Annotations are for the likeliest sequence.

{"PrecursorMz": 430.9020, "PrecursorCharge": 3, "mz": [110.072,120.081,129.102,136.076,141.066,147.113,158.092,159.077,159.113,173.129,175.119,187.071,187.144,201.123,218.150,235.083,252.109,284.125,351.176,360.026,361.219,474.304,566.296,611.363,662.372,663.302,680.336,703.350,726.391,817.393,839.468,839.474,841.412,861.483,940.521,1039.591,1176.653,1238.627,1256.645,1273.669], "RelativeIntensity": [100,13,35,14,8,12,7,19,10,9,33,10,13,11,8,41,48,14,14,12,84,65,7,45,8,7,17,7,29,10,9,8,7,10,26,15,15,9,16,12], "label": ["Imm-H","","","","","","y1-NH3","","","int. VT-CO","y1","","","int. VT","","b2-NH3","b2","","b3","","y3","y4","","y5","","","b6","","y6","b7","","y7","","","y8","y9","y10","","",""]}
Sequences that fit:
#1 NHVTLDHISVR, 99%
Modified residues: none; Calculated monoisotopic mass: 1289.6840 Da; Bonds covered: 9 of 10; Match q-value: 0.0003; Protein's organism: Brachypodium distachyon; Observed mass: 1289.684 Da

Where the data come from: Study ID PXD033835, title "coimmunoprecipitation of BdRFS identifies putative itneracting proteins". The origin of the sample is Brachypodium distachyon. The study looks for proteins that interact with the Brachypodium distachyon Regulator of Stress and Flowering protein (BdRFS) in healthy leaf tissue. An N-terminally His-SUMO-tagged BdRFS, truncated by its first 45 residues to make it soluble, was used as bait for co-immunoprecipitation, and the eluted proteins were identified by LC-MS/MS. Experimental condition: material: leaf; health: healthy; extract: co-immunoprecipitation eluate, in-gel trypsin digest. The sample was digested using trypsin. Instrument for these spectra: Q Exactive HF. Charge deconvolution was applied to those fragments whose charge was readable.